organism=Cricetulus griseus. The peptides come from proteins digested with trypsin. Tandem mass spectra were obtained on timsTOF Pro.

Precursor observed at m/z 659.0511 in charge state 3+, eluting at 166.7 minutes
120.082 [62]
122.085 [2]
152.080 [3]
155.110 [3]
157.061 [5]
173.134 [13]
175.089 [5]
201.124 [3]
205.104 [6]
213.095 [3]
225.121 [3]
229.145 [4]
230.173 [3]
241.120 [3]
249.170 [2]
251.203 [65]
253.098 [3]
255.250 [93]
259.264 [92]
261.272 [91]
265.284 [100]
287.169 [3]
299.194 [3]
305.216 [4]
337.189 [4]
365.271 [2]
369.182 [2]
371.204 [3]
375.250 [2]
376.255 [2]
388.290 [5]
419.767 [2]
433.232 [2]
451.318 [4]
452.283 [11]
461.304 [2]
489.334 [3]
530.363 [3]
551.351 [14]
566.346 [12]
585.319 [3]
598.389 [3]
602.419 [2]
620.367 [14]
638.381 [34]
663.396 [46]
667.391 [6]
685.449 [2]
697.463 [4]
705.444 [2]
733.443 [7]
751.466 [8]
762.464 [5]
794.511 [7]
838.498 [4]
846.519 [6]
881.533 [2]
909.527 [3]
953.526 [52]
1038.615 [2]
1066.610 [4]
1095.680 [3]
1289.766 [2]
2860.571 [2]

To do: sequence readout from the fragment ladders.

The precursor sits at m/z 659.0511 with charge 3+, so the neutral mass is 1974.131 Da.

We read the y series from the C-terminus, starting from water plus a proton (19.018):
y2 566.346: +547.328 = a gap that may be D + K(+304.21) (this step gives no order)
y3 663.396: +97.050 = P
y4 762.464: +99.068 = V
y5 909.527: +147.063 = F
Remainder from the last y ion to MH+: 1065.61 = an unresolved gap

Here is the b series, read from the N-terminus and starting from a proton (1.007):
b1 452.283: +451.276 = F with the terminal +304.21
b2 551.351: +99.068 = V
b3 638.381: +87.030 = S
b4 751.466: +113.085 = L/I
b5 838.498: +87.032 = S
b6 953.526: +115.028 = D
b7 1066.610: +113.084 = L/I

That gives (tmtpro)-FVSLSDLFVP[547.328]; these steps do not settle the rest. Read L as L or I.

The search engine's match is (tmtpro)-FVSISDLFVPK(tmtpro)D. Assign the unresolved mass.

K(tmtpro)D weighs 547.329, for the gap of 547.328.
The whole peptide comes to 1974.132 Da, against 1974.131 measured.

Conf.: 99%
Assigned peaks: 120.082 = Imm-F; 953.526 = b6; 663.396 = y3; 638.381 = b3; 551.351 = b2; 620.367 = b3-H2O; 566.346 = y2; 452.283 = b1; 751.466 = b4; 762.464 = y4; 1066.610 = b7; 305.216 = whole tag; 838.498 = b5; 909.527 = y5; 1038.615 = a7